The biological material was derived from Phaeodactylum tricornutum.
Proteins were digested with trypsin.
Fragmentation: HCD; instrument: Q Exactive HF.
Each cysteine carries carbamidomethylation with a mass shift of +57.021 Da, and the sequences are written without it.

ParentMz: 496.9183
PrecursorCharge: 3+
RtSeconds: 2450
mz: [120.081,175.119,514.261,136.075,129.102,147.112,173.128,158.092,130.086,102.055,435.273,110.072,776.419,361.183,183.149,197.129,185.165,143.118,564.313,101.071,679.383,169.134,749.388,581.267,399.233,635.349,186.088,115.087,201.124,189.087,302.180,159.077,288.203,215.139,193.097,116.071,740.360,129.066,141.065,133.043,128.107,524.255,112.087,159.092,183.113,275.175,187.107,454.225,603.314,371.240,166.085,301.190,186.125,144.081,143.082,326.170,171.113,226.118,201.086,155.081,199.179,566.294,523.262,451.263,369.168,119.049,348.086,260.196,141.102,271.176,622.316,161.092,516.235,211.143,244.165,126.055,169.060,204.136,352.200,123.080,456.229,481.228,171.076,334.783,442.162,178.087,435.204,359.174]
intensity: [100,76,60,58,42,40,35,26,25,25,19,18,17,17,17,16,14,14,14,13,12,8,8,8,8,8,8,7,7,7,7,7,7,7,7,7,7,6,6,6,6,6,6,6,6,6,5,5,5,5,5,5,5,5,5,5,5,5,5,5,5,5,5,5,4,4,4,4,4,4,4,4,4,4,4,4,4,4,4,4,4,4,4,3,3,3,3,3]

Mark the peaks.
  120.081 Imm-F
  175.119 y1
  514.261 b4
  158.092 y1-NH3
  102.055 Imm-E
  435.273 y3
  564.313 y4
  749.388 y6
  399.233 b3
  635.349 y5
  288.203 y2
  740.360 b6
  112.087 Imm-R-NH3
  371.240 a3
  271.176 y2-NH3

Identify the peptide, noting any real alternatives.
RLEDPENAEFLR
Probability correct: 99%
Other possibilities: none